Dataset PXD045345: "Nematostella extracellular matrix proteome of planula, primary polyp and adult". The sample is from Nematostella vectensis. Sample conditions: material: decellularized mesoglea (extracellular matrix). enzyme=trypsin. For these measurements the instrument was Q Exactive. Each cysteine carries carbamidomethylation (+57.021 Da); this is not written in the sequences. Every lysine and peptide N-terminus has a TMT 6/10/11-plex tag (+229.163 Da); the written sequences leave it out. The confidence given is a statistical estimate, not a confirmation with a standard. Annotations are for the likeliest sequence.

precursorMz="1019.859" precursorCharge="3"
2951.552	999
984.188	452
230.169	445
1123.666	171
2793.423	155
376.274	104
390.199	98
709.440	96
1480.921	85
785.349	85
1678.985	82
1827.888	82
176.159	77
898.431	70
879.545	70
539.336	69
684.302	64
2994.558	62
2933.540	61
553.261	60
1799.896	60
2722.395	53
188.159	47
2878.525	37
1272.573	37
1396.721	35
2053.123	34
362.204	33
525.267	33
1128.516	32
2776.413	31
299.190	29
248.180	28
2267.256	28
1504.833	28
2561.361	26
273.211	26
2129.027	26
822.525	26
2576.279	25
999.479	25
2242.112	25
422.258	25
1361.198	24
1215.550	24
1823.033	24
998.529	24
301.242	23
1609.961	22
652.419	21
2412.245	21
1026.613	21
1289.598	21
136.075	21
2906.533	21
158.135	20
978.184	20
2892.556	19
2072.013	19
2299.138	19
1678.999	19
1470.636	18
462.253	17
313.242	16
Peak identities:
* 376.274 = y1
* 539.336 = y2
* 652.419 = y3
* 709.440 = y4
* 822.525 = y5
* 879.545 = y6
* 1026.613 = y7
* 390.199 = b1
* 553.261 = b2
* 684.302 = b3
* 785.349 = b4
* 898.431 = b5
* 999.479 = b6
* 1128.516 = b7
* 1215.550 = b8
* 1272.573 = b9
* 362.204 = a1
* 525.267 = a2
* 136.075 = imm. Y
* 230.169 = whole tag
Putative peptide: CYMTITESGCEKP(ox)FGLGLYK (prob. 99%)
Mods: oxidation on P13; Calculated monoisotopic mass: 3056.5630 Da; Matched intensity: 31%; Protein: Uncharacterized protein (NEMVEDRAFT_v1g224395, A7TA59); Taxon: Nematostella vectensis; Neutral mass: 3056.555 Da